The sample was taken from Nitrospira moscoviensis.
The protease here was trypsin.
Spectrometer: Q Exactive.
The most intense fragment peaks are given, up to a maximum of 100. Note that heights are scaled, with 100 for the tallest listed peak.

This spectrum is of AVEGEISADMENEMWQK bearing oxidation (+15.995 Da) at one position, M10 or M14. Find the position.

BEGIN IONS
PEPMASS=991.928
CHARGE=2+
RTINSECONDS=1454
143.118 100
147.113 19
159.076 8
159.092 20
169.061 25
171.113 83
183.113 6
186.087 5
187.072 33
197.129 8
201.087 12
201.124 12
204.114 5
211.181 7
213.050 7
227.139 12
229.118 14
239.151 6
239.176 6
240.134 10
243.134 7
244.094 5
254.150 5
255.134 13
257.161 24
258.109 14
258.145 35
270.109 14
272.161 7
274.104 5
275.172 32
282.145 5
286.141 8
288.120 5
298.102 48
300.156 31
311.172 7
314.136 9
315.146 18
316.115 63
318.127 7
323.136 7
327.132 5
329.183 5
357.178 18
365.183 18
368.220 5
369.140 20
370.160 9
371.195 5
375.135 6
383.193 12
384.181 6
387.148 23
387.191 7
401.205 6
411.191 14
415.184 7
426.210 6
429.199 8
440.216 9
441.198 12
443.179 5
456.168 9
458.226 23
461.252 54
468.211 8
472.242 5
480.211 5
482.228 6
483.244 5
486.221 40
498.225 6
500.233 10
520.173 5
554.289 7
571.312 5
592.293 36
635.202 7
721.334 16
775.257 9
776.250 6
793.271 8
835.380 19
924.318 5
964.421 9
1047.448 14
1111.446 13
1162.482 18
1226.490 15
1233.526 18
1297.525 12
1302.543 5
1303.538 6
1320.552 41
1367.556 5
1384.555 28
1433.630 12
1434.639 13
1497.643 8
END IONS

The modification sits at M10, so the peptide is AVEGEISADM(ox)ENEMWQK. Modification at M10 explains y4 at 592.293, y5 at 721.334 and y6 at 835.380; modification at M14 does not.

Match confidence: very high
Fragment assignments: y1 at 147.11; y2 at 275.17; y3 at 461.25; y4 at 592.29; y5 at 721.33; y6 at 835.38; y7 at 964.42; y9 at 1226.49; y10 at 1297.53; y11 at 1384.56; y12 at 1497.64; b2 at 171.11; b3 at 300.16; b4 at 357.18; b5 at 486.22; y2-H2O at 257.16; y2-NH3 at 258.15; y9-CH4SO at 1162.48; y10-CH4SO at 1233.53; y11-CH4SO at 1320.55; b3-H2O at 282.15; b5-H2O at 468.21; a2 at 143.12; a3 at 272.16; a4 at 329.18; a5 at 458.23; SA internal at 159.08; EG-H2O internal at 169.06; IS-H2O internal at 183.11; EG internal at 187.07; IS internal at 201.12; VE internal at 229.12; EI internal at 243.13; EN internal at 244.09; SAD internal at 274.10; VEG internal at 286.14; EGE-H2O internal at 298.10; WQ internal at 315.15; EGE internal at 316.12; MW internal at 318.13; NEM internal at 375.14; GEIS internal at 387.19; EISA internal at 401.21; VEGE internal at 415.18; EGEI internal at 429.20; M(ox)ENE internal at 520.17; imm(W) at 159.09